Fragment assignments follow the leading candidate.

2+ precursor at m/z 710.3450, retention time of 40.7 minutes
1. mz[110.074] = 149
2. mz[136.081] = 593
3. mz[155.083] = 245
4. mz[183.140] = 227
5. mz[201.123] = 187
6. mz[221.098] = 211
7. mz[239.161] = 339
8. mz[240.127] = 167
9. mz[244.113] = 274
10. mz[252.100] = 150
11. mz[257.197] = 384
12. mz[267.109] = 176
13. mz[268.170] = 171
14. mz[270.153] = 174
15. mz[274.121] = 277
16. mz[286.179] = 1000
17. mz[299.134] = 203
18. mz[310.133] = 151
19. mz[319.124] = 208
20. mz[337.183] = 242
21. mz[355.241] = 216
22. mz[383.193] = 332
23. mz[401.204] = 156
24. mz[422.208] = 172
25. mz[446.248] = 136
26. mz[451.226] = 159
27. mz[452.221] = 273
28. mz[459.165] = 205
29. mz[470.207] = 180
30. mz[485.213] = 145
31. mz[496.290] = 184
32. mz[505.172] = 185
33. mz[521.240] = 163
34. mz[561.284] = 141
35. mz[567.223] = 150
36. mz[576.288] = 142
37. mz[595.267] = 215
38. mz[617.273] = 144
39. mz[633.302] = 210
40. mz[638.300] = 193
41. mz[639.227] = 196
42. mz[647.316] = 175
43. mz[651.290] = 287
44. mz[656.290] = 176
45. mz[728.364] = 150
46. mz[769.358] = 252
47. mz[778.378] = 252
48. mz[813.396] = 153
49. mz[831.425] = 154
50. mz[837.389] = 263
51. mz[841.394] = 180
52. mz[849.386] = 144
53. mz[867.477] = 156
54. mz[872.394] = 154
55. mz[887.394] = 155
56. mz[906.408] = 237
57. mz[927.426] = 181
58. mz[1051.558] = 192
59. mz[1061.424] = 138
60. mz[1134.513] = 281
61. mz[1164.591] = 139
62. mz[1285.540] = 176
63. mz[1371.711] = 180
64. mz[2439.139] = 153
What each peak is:
| m/z | ion |
|---|---|
| 286.179 | y(3) |
| 401.204 | y(4) |
| 651.290 | y(6) |
| 837.389 | y(7) |
| 383.193 | b(4) |
| 496.290 | b(5) |
| 769.358 | b(7) |
| 1134.513 | b(10) |
| 268.170 | y(3)-18 |
| 470.207 | y(5)-18 |
| 633.302 | y(6)-18 |
| 906.408 | y(8)-18 |
| 201.123 | a(2) |
| 647.316 | int. PLSWY |
Hits:
1. IDGPLSWYSDPGL (prob. 99%)
Calculated mass: 1418.6718 Da; Error: +2.6 ppm; Intensity explained: 28%; Backbone bonds with an ion: 6 of 12; From protein: Tumor necrosis factor ligand superfamily member 9 (TNFSF9, P41273); Species: Homo sapiens; Stretches of unproven order: I1-P4, Y8-S9, P11-L13

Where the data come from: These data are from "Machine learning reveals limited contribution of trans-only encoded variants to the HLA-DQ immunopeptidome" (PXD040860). The sample was sourced from Homo sapiens. Peptides analyzed as is, no protease digest. Which instrument? TripleTOF 5600.